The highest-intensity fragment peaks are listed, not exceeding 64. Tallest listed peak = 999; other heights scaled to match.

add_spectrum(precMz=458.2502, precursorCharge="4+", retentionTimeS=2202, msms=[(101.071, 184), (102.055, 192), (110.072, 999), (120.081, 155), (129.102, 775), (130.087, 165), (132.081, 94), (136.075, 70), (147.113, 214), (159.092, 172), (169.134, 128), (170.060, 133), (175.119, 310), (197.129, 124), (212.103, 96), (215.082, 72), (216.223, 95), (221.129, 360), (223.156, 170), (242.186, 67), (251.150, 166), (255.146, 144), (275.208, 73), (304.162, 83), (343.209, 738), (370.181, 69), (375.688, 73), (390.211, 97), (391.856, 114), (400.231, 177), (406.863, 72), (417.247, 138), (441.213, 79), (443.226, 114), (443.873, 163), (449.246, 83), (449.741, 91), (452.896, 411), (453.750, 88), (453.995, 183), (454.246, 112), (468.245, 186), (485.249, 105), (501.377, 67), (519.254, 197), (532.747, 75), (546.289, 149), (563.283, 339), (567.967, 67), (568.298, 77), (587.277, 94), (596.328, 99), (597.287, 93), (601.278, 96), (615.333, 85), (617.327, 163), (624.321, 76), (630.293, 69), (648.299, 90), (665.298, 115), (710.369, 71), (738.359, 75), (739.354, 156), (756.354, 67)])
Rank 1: HISFHQEQGHQLLKK
Confidence in the match: secure, 99%
Modified residues: none
Error: +1.1 ppm
Protein match: Thiopurine S-methyltransferase (Tpmt, O55060)
Protein positions: 32-46
Order taken from the database: H1-I2, S3-F4, H5-Q6, E7-G9
Peak identities: 101.071 (immonium Q), 102.055 (immonium E), 110.072 (immonium H), 120.081 (immonium F), 129.102 (y1-H2O), 130.087 (y1-NH3), 147.113 (y1), 223.156 (a2), 251.150 (b2), 275.208 (y2), 375.688 (b6²⁺), 443.873 (b11³⁺), 449.246 (y11³⁺), 453.750 (prec-H2O⁴⁺), 453.995 (prec-NH3⁴⁺), 454.246 (prec-NH3⁴⁺ iso1), 485.249 (b4), 501.377 (y4), 519.254 (b13³⁺), 532.747 (b9²⁺), 596.328 (y10-NH3²⁺), 601.278 (b10²⁺), 665.298 (b11²⁺)

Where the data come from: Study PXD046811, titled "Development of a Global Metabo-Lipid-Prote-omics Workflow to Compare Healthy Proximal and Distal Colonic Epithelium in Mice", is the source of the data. Species: Mus musculus. MTBE/MeOH/NH4Cl extraction; protein pellet lysed in urea, reduced, alkylated, trypsin digested, C18 desalted; nanoLC Q Exactive HF-X, DDA, positive mode. Conditions of this sample: genotype: wild type; health: healthy. enzyme=trypsin. Spectra from Q Exactive HF-X, fragmentation method HCD.